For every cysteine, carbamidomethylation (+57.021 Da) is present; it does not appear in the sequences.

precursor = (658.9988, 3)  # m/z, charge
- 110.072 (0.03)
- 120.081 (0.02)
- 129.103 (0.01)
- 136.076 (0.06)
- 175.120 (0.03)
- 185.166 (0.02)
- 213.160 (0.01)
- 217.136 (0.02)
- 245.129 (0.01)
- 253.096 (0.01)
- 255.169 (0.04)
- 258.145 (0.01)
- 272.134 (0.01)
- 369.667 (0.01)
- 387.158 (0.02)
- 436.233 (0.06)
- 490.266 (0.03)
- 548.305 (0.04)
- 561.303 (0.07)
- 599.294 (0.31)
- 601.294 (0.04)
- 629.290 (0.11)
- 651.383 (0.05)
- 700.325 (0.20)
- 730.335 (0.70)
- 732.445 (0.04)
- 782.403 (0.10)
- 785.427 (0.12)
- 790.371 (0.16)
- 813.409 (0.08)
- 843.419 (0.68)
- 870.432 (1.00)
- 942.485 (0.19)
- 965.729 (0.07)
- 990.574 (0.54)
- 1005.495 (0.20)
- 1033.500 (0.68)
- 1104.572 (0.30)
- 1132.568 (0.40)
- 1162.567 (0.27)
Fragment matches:
120.081,imm F
136.076,imm Y
175.120,y(1)+
185.166,internal-VL-CO
213.160,internal-VL
272.134,b(2)+
387.158,b(3)+
436.233,y(3)+
599.294,y(4)+
601.294,a(5)+
629.290,b(5)+
700.325,b(6)+
730.335,y(5)+
813.409,b(7)+
843.419,y(6)+
870.432,b(8)+
942.485,y(7)+
1005.495,a(9)+
1033.500,b(9)+
1104.572,a(10)+
1132.568,b(10)+
1162.567,y(9)+
Proposed sequence: RDDLEALGYVLMYFNR
How sure: 99%
Next best: none close
Mods: none | Calculated monoisotopic mass: 1973.9669 Da | Share of listed intensity explained: 80% | Cleavages seen: 12 of 15 | Protein's organism: Toxoplasma gondii | Residues whose order the peaks leave open: R1-D2, L4-E5, F14-N15

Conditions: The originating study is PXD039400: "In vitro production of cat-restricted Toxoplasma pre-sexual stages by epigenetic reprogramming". The study covers Homo sapiens and Toxoplasma gondii RH. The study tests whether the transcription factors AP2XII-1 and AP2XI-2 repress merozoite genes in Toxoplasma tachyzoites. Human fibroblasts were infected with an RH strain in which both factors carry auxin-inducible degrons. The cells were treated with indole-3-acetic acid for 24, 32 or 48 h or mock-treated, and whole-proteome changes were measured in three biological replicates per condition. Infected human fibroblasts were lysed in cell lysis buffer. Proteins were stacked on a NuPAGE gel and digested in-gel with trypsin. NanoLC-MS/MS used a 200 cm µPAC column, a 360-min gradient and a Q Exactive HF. Conditions of this sample: strain: RH AP2XII-1 mAID / AP2XI-2 mAID; material: infected human foreskin fibroblast cells; genotype: AP2XII-1 and AP2XI-2 conditional double knockdown (auxin-inducible degron); treatment: indole-3-acetic acid (AP2 depletion); time: 48 h; medium: DMEM with 10% fetal bovine serum. The proteins were cleaved with trypsin. The experiment used Q Exactive HF as its mass spectrometer.